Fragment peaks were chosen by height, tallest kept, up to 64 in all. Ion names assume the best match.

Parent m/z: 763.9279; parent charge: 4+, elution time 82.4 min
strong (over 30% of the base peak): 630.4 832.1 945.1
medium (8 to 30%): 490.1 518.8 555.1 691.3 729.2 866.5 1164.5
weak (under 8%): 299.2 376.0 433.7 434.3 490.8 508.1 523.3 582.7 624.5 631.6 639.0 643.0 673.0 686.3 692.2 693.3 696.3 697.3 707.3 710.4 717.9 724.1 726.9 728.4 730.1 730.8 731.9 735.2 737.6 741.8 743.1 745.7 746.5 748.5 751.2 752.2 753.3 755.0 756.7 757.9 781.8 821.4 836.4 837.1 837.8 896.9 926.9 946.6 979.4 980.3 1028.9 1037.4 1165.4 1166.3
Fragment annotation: 691.3 y11 2+, 726.9 y12 2+ +A, 832.1 y14 2+ +PL, 555.1 y14 3+, 945.1 y16 2+ +PE, 630.4 y16 3+, 1037.4 y18 2+ +GQ, 753.3 b4, 866.5 b5 +L, 979.4 b6 +L, 490.1 b6 2+, 518.8 b7 2+ +G, 1164.5 b8 +Q, 980.3 b6 iso1, 1165.4 b8 iso1
Suggested sequence: (+229.16)-SIC(+57.02)YLLGQPEPLAPGTTLPAPDRK(+229.16) (almost certain)
Modified residues: a TMT 6/10/11-plex tag on the N-terminus, carbamidomethylation on C3 and a TMT 6/10/11-plex tag on K24; Calculated monoisotopic mass: 3051.6833 Da; Mass error: -0.3 ppm; Explained intensity: 69%; From protein: E3 ubiquitin-protein ligase RNF123 (Rnf123, Q5XPI3); Organism: Mus musculus; Observed mass: 3051.682 Da; Order not fixed by the main ion series: S1-Y4, P9-E10, P11-L12, P14-K24

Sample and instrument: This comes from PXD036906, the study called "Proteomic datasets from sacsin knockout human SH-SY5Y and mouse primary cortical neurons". Sample species: Mus musculus. Protein digestion was performed with trypsin. The spectra were recorded with CID fragmentation. Low-resolution MS/MS; allow 0.5 m/z on fragment masses.